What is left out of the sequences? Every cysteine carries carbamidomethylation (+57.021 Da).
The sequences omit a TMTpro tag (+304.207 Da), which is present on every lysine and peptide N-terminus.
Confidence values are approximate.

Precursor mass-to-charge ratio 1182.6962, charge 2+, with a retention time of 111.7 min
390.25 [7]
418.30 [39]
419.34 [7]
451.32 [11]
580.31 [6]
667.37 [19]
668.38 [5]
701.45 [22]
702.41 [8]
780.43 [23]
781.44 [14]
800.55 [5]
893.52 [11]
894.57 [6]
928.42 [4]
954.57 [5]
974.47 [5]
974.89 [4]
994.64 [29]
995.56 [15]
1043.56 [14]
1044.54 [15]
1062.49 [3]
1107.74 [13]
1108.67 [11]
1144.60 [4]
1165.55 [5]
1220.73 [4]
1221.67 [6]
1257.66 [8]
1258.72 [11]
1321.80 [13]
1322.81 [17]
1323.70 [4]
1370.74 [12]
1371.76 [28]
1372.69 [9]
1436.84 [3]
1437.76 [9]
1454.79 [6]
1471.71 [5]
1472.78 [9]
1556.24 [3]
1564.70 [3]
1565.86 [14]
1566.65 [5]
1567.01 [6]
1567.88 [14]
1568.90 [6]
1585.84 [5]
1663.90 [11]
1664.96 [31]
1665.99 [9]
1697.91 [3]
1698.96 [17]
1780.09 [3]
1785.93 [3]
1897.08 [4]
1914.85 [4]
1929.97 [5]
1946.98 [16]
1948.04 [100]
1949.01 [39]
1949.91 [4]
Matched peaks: y1 = 451.32 | y2 = 580.31 | y3 = 667.37 | y4 = 780.43 | y5 = 893.52 | y6 = 994.64 | y7 = 1107.74 | y8 = 1220.73 | y9 = 1321.80 | y10 = 1436.84 | y12 = 1663.90 | y15 = 1946.98 | b1 = 418.30 | b4 = 701.45 | b5 = 800.55 | b6 = 928.42 | b7 = 1043.56 | b8 = 1144.60 | b9 = 1257.66 | b10 = 1370.74 | b11 = 1471.71 | b13 = 1697.91 | y15-NH3 = 1929.97 | b11-NH3 = 1454.79 | b12-NH3 = 1567.88 | b15-NH3 = 1897.08 | a1 = 390.25 | b1 13C = 419.34 | y3 13C = 668.38 | b4 13C = 702.41 | y4 13C = 781.44 | y5 13C = 894.57 | y6 13C = 995.56 | y7 13C = 1108.67 | b12-NH3 13C = 1568.90
ID: IPADVQDTLITILSEK
Conf.: 99%
Modifications: only the fixed ones
Calculated monoisotopic mass: 2363.3809 Da
Share of listed intensity explained: 50%
Backbone bonds with an ion: 13 of 15
Measured neutral mass: 2363.378 Da

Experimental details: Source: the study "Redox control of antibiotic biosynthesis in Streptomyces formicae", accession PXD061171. Sample: Streptomyces formicae. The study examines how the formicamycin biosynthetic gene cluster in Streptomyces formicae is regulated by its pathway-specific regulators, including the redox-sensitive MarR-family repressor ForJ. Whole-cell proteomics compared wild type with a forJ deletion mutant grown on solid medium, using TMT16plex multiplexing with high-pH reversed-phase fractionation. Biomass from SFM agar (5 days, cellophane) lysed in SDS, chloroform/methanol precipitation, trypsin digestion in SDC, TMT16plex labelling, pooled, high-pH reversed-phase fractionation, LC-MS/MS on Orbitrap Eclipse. Sample conditions: material: whole-cell biomass; medium: SFM agar; time: 5 days growth. Protease for the digest: trypsin. Acquired on Orbitrap Eclipse with CID. MS2 resolution: low (0.5 m/z tolerance).